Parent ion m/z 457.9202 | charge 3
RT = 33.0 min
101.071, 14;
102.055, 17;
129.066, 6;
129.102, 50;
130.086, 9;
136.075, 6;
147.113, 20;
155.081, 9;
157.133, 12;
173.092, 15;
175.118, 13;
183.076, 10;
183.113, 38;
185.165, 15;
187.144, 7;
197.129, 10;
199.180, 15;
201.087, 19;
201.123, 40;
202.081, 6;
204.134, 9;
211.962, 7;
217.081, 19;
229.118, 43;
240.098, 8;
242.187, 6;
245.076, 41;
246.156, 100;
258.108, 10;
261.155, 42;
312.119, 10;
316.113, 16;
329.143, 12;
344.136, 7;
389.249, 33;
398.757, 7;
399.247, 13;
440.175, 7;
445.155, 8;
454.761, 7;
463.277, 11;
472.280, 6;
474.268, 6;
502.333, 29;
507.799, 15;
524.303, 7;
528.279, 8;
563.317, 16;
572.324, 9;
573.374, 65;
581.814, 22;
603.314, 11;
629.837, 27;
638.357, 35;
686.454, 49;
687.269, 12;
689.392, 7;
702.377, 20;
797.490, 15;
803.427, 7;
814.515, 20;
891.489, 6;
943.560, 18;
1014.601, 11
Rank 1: LDEAEQLALKGGK
How sure: weak
Alternatives: LDEAEQIALKGGK - weak
Explained peaks, assuming the first: 101.07 is imm Q, 102.06 is imm E, 129.10 is y1-H2O, 130.09 is y1-NH3, 147.11 is y1, 173.09 is int EA-CO, 183.08 is int EA-H2O, 201.09 is int EA, 201.12 is a2, 204.13 is y2, 217.08 is int DE-CO, 229.12 is b2, 240.10 is int EQ-H2O, 242.19 is int LK, 245.08 is int DE, 258.11 is int EQ, 261.16 is y3, 316.11 is int DEA, 329.14 is int AEQ, 389.25 is y4, 399.25 is y8-NH3 2+, 445.16 is int DEAE, 463.28 is y9-H2O 2+, 472.28 is y9 2+, 502.33 is y5, 507.80 is y10 2+, 563.32 is y11-H2O 2+, 572.32 is y11 2+, 573.37 is y6, 629.84 is y12 2+, 686.45 is y7, 797.49 is y8-NH3, 814.52 is y8, 943.56 is y9, 1014.60 is y10

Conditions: Taxon: Mus musculus. enzyme=trypsin. Instrument and fragmentation method: Q Exactive HF, HCD.